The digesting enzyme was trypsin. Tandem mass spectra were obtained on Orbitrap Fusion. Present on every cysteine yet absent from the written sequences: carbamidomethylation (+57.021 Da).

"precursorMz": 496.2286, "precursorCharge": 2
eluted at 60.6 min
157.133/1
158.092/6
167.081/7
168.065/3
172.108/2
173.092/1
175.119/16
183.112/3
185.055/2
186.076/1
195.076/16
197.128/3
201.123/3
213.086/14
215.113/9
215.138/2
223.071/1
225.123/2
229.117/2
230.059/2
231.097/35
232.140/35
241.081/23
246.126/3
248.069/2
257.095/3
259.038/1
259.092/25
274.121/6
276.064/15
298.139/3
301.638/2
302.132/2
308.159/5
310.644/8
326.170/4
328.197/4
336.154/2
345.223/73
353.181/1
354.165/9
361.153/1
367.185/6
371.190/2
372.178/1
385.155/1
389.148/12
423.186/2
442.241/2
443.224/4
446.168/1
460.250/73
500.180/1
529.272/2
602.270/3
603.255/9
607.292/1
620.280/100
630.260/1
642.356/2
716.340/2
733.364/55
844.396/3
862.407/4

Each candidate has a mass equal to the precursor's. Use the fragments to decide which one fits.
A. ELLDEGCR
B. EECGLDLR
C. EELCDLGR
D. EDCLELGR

C (EELCDLGR). b and y ions matched: 2 for A, 5 for B, 11 for C and 4 for D.

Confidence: almost certain, 99%
Matched peaks: y1 = 175.119, y2 = 232.140, y3 = 345.223, y4 = 460.250, y5 = 620.280, y5++ = 310.644, y6 = 733.364, y6++ = 367.185, y7 = 862.407, b2 = 259.092, b3 = 372.178, y1-NH3 = 158.092, y2-NH3 = 215.113, y3-NH3 = 328.197, y4-H2O = 442.241, y4-NH3 = 443.224, y5-H2O = 602.270, y5-NH3 = 603.255, y5-H2O++ = 301.638, y5-NH3++ = 302.132, y6-NH3 = 716.340, y7-H2O = 844.396, b2-H2O = 241.081, b3-H2O = 354.165, a2 = 231.097, int(DL-CO) = 201.123, int(DL) = 229.117, int(LC-CO) = 246.126, int(CD-CO) = 248.069, int(LC) = 274.121, int(CD) = 276.064, int(LCD) = 389.148, int(CDLG) = 446.168